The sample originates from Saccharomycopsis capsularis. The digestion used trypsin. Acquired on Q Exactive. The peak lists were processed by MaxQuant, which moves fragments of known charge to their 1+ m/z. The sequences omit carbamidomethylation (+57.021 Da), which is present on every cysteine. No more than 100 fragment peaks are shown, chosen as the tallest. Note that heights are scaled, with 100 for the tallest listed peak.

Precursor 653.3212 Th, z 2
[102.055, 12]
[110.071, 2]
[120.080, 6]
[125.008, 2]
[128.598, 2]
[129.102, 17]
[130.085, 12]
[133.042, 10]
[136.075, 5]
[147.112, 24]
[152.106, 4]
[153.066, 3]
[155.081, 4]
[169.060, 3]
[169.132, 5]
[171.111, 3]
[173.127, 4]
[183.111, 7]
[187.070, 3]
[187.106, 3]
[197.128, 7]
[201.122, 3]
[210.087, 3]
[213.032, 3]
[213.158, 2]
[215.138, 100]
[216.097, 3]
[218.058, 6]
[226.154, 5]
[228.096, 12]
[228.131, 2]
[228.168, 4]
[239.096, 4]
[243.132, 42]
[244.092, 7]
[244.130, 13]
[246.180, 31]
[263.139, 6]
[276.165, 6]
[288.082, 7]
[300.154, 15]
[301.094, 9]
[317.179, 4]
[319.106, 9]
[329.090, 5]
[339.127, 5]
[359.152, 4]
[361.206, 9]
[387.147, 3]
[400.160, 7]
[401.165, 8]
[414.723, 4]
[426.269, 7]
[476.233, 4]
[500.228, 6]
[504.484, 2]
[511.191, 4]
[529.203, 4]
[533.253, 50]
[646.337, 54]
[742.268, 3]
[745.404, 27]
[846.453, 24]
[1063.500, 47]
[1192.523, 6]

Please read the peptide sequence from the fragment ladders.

The precursor is at m/z 653.3212, its charge is 2+, and its neutral mass is 1304.628 Da.

y series (read from the C-terminus; start 19.018, water plus a proton):
y1 147.112: +128.094 = K
y2 246.180: +99.068 = V
y3 361.206: +115.026 = D
y4 476.233: +115.027 = D
y5 533.253: +57.020 = G
y6 646.337: +113.084 = L/I
y7 745.404: +99.067 = V
y8 846.453: +101.049 = T
y10 1063.500: +217.047 = a mass that would fit C(+57.02) + G
Step from the last y ion to MH+: 242.14 = a mass that would fit E + L/I, or K + N

b ions, from the N-terminus, starting at a proton (1.007):
b2 243.132: +242.125 = a mass that would fit E + L/I, or K + N
b3 300.154: +57.022 = G

b 300.154 plus y 846.453 differs from the neutral mass plus two protons by 160.04 = C(+57.02)

Partial sequence: [242.125]GCTVLGDDVK. Leu and Ile weigh the same, so both are written L.

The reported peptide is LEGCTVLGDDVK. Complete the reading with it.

LE weighs 242.127, for the gap of 242.125.
Total: 1304.628 Da calculated, 1304.628 Da from the precursor.

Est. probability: 99%
Identified fragments:
mz,ion
102.06,immonium E
129.10,y1-H2O
130.09,y1-NH3
133.04,immonium C(cam)
147.11,y1
169.06,internal EG-H2O
171.11,internal LG
173.13,internal TV-CO
183.11,internal TV-H2O
187.07,internal EG
201.12,internal TV
213.16,internal VL
215.14,a2
218.06,internal GC
228.17,y2-H2O
243.13,b2
246.18,y2
288.08,internal GDD
300.15,b3
301.09,internal GCT-H2O
319.11,internal GCT
361.21,y3
387.15,internal GDDV
401.17,internal LGDD
414.72,y8-H2O²⁺
476.23,y4
533.25,y5
646.34,y6
745.40,y7
846.45,y8
1063.50,y10